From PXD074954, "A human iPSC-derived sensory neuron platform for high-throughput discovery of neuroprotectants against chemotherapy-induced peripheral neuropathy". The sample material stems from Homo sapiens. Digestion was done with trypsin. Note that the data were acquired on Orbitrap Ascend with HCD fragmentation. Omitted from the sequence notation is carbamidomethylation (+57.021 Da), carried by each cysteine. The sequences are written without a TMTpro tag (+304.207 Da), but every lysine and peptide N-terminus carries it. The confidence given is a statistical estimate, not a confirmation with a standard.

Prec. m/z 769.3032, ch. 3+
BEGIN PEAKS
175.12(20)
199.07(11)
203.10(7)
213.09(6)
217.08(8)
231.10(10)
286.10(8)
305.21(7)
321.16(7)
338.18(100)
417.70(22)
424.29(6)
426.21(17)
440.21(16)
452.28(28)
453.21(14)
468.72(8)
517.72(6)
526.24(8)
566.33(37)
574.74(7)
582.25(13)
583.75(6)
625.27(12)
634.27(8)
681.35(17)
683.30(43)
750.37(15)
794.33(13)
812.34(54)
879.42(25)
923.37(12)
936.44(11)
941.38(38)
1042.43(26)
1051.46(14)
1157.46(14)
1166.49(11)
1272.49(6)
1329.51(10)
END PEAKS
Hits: {"FNDS[Phospho]EGDDTEETEDYR": 0.99}
Formula: C85[13C]7H134N21[15N]2O44P | Calculated monoisotopic mass: 2304.8868 Da | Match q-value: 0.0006 | Protein: Bcl-2-associated transcription factor 1 (BCLAF1, Q9NYF8) | Species: Homo sapiens | Precursor neutral mass: 2304.888 Da | Order not shown by the fragments: S4-E5
Assignments:
  338.18 y2
  812.34 y6
  683.30 y5
  941.38 y7
  566.33 b2
  452.28 b1
  1042.43 y8
  879.42 b5-H3PO4
  175.12 y1
  681.35 b3
  750.37 b4-H3PO4
  453.21 y3
  1051.46 b7-H3PO4
  1157.46 y9
  582.25 y4
  794.33 y6-H2O
  923.37 y7-H2O
  936.44 b6-H3PO4
  199.07 internal DT-H2O
  1166.49 b8-H3PO4
  1329.51 y11
  231.10 internal TE
  217.08 internal DT
  321.16 y2-NH3
  203.10 internal TE-CO
  305.21 tag ion
  213.09 internal TE-H2O
  424.29 a1
  1272.49 y10